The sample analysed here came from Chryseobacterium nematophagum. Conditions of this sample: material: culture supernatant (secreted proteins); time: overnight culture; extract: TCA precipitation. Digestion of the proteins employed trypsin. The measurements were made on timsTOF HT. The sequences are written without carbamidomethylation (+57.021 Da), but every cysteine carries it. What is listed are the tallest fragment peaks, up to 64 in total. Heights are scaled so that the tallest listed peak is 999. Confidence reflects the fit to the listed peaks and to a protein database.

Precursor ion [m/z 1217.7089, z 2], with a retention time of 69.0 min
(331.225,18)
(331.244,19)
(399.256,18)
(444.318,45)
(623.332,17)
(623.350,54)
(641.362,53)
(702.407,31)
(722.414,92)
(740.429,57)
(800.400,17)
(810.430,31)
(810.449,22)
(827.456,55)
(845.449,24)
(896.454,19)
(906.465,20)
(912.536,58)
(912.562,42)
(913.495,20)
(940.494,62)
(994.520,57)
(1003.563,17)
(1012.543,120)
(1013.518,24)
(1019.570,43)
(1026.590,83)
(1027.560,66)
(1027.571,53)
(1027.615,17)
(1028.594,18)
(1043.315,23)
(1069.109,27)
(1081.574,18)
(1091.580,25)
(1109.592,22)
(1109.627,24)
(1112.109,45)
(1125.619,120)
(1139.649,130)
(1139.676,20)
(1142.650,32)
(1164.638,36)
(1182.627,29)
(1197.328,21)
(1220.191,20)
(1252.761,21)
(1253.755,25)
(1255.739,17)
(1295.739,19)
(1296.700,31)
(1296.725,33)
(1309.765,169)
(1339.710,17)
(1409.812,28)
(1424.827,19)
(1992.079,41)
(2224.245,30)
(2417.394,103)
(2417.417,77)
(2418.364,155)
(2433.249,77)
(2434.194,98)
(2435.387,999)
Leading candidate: IVSVNQVSNALGIINPIEEIIAK
Chance of being right: 0.99
Mods: none | Elemental formula: C109H188N28O34 | Calculated mass: 2433.3843 Da | Intensity explained: 31% | Backbone bonds with an ion: 12 of 22 | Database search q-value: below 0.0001 | Neutral mass: 2433.403 Da
Explained peaks: b4 (399.256), y4 (444.318), b6-H2O (623.350), b6 (641.362), y6 (702.407), b7-H2O (722.414), b7 (740.429), b8-NH3 (810.430), b8 (827.456), y8 (912.536), b10-H2O (994.520), b10 (1012.543), y9 (1026.590), b11 (1125.619), y10 (1139.676), b12-H2O (1164.638), b12 (1182.627), y11 (1252.761), y11 M+1 (1253.755), b13 (1295.739), y12 (1309.765)